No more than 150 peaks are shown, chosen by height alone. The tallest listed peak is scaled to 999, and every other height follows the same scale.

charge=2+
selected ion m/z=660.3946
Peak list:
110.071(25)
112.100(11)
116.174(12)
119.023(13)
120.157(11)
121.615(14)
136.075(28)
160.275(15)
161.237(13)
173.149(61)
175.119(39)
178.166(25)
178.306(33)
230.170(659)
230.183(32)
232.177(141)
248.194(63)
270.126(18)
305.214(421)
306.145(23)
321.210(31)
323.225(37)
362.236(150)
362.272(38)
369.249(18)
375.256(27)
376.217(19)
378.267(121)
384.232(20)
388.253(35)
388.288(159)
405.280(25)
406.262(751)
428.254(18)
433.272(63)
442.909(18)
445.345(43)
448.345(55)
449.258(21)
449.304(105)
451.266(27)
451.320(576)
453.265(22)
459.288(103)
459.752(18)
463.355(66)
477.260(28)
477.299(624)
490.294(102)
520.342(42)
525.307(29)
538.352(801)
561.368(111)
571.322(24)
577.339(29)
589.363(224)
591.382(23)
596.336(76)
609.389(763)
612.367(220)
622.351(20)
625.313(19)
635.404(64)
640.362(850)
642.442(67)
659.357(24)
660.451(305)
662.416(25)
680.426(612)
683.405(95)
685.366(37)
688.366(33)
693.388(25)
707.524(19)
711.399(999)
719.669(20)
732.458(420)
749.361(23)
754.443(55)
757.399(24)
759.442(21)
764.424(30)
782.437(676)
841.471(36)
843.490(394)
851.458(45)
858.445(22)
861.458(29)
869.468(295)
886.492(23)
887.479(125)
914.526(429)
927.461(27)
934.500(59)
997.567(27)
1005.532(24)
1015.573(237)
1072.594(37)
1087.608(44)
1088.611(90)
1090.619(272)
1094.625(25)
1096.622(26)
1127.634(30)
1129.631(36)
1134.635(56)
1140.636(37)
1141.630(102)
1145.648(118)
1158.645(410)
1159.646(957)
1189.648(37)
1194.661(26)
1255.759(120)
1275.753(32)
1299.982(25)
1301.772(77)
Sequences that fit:
* (+304.21)-TAYAASK(+304.21) (confidence 0.99)
Modifications: a TMTpro tag on the N-terminus and a TMTpro tag on K7
Calculated monoisotopic mass: 1318.7742 Da
Precursor error: +0.3 ppm
Matched intensity: 57%
Bond coverage: 6 of 6
Protein match: Dehydrogenase/reductase SDR family member 7C (Dhrs7c, Q8CHS7)
Observed mass: 1318.775 Da
Order not fixed by the main ion series: none
Peak assignments:
  136.075 imm Y
  305.214 tag ion
  306.145 int(AYA)
  378.267 a1
  406.262 b1
  449.258 y6-NH3^2+
  449.304 a2
  451.320 y1
  459.288 b2-H2O
  477.299 b2
  520.342 y2-H2O
  538.352 y2
  591.382 y3-H2O
  609.389 y3
  612.367 a3
  622.351 b3-H2O
  640.362 b3
  662.416 y4-H2O
  680.426 y4
  683.405 a4
  693.388 b4-H2O
  711.399 b4
  754.443 a5
  764.424 b5-H2O
  782.437 b5
  841.471 a6
  843.490 y5
  851.458 b6-H2O
  869.468 b6
  914.526 y6

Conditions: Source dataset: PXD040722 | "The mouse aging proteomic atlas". Taxon: Mus musculus. Conditions of this sample: strain: C57BL/6J; genotype: wild type; mixed in run: ages 6, 15, 24 and 30 months. The proteins underwent trypsin digestion. Which instrument? Orbitrap Fusion Lumos.